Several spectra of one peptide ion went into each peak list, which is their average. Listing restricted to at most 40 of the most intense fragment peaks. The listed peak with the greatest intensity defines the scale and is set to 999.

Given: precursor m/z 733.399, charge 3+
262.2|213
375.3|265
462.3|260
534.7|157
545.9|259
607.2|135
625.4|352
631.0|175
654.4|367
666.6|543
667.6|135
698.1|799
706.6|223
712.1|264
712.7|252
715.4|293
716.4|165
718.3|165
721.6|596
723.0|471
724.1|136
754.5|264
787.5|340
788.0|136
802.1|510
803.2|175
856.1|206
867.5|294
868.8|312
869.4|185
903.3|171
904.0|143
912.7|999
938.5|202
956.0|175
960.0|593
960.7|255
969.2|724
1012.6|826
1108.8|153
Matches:
- HVLALIDDNVAVAIEYSLSR (99%)
Mods: none | Chemical formula: C98H160N26O31 | Matched intensity: 50% | Source protein: Heat shock protein 70 homolog lhs1 (SPAC1F5.06, Q10061) | Protein's organism: Schizosaccharomyces pombe
Ion assignments:
| m/z | ion |
|---|---|
| 262.2 | y2 |
| 375.3 | y3 |
| 462.3 | y4 |
| 625.4 | y5 |
| 754.5 | y6 |
| 867.5 | y7 |
| 938.5 | y8 |
| 631.0 | b12(2+) |
| 666.6 | b13(2+) |
| 723.0 | b14(2+) |
| 787.5 | b15(2+) |
| 868.8 | b16(2+) |
| 912.7 | b17(2+) |
| 969.2 | b18(2+) |
| 1012.6 | b19(2+) |
| 545.9 | b10(2+) or y10-H2O(2+) |

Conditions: organism=Schizosaccharomyces pombe. Precursors were fragmented using CID. Fragment masses are of low resolution, good to about 0.5 m/z.